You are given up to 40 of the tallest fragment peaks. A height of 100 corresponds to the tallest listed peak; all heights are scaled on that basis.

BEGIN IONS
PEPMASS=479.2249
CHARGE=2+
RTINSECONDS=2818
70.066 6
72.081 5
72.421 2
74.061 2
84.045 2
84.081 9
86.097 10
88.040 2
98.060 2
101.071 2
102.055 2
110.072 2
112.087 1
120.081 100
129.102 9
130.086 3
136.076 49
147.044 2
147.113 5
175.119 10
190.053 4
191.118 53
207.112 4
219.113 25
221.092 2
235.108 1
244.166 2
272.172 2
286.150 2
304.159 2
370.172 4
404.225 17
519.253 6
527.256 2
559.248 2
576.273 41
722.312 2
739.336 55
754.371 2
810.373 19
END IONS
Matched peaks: 175.12 -> y1 | 404.23 -> y3 | 519.25 -> y4 | 576.27 -> y5 | 739.34 -> y6 | 370.17 -> y6++ | 810.37 -> y7 | 219.11 -> b2 | 286.15 -> y2-NH3 | 559.25 -> y5-NH3 | 722.31 -> y6-NH3 | 191.12 -> a2 | 207.11 -> internal-AY-CO | 221.09 -> internal-YG | 235.11 -> internal-AY | 74.06 -> imm(T) | 84.05 -> imm(Q-NH3) | 88.04 -> imm(D) | 101.07 -> imm(Q) | 112.09 -> imm(R-NH3) | 120.08 -> imm(F) | 136.08 -> imm(Y)
Top candidate: FAYGDTQR 99%
Modified residues: none
Chemical formula: C42H60N12O14
Error: +0.1 ppm
Bonds covered: 6 of 7
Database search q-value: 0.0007

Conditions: Source organism: Arabidopsis thaliana. The sample: material: seedlings; time: 8 days growth, 6 h biotin labelling; medium: liquid medium; extract: streptavidin-purified biotinylated proteins, on-bead trypsin digest. Enzymatic digestion was performed using trypsin. Instrument used: Q Exactive Plus.